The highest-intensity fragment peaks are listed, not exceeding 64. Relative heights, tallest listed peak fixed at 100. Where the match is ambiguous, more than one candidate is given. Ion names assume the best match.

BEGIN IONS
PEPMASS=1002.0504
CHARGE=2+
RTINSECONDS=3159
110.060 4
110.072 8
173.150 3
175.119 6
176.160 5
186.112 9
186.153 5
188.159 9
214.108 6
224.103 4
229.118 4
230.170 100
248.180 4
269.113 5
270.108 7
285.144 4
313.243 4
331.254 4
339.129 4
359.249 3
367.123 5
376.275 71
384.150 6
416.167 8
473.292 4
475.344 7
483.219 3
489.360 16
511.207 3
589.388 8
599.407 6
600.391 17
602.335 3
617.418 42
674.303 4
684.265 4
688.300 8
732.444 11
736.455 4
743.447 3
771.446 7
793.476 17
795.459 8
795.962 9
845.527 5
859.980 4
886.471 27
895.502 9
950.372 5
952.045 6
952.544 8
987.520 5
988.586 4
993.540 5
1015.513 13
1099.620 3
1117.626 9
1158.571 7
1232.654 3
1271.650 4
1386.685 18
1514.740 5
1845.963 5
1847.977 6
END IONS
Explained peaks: cleaved tag at 230.170; y1 at 376.275; y3 at 617.418; b5 at 886.471; b9 at 1386.685; y3-NH3 at 600.391; y2 at 489.360; b6 at 1015.513; y7 at 1117.626; b4 at 771.446; y3-H2O at 599.407; a6 at 987.520; b10 at 1514.740; precursor-NH3++ at 993.540; y6 at 988.586; y7-H2O at 1099.620; y8 at 1232.654; y1-NH3 at 359.249; a4 at 743.447
Sequence: [TMT6plex]-IAEK[Succinyl]DEEIEQLK[TMT6plex] - 90%
Modifications: a TMT 6/10/11-plex tag on the N-terminus, succinylation on K4 and a TMT 6/10/11-plex tag on K12 | Mass error: -0.7 ppm | Explained intensity: 57% | Bonds covered: 6 of 11 | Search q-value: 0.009 | Source protein: Myosin-3 (Myh3, P13541) | Organism: Mus musculus | Measured neutral mass: 2002.086 Da

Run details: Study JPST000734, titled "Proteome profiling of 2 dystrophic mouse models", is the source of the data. The specimen is from Mus musculus. Recorded for this sample: strain: C57BL/6 background; material: tibialis anterior muscle; health: mixed: healthy and Duchenne muscular dystrophy models; time: 16 weeks of age; multiplexed genotypes: wild type, mdx, mdx52 (3 mice each); fraction: IEF fraction 10. The enzyme used for digestion was trypsin. The spectra come from Q Exactive, and fragmentation was by HCD.